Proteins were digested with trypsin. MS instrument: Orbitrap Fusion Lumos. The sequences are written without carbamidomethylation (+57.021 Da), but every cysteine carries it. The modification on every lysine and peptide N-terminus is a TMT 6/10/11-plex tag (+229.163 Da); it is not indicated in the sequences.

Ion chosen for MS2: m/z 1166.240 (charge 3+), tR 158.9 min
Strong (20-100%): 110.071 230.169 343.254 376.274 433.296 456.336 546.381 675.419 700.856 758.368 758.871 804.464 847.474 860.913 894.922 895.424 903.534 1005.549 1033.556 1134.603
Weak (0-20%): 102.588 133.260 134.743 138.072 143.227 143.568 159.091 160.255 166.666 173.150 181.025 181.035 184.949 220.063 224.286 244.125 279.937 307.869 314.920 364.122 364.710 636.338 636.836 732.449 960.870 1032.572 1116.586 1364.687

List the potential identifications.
{"LLFEDWTHEDFGSVLDSEDEVEELGK": "secure, 99%"}

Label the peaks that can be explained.
imm(H) (110.071); imm(W) (159.091); cleaved tag (230.169); b1 (343.254); y1 (376.274); y2 (433.296); b2 (456.336); y3 (546.381); b8++ (636.338); b8++ iso1 (636.836); y4 (675.419); b9++ (700.856); b4 (732.449); b10++ (758.368); b10++ iso1 (758.871); y5 (804.464); b5 (847.474); b13-H2O++ (894.922); y6 (903.534); y7 (1032.572); b6 (1033.556); b7-H2O (1116.586); b7 (1134.603)

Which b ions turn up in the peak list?
b1, b2, b4, b5, b6, b7, b8, b9 and b10.

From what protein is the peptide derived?
Chitinase domain-containing protein 1 (A0ABI7W529), residues 228 to 253 (shared; other genes: 3).

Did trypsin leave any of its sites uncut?
Missed cleavages: none.

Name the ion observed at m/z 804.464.
Ion y5 is the peak at m/z 804.464: the last 5 residues (EELGK), charge 1+.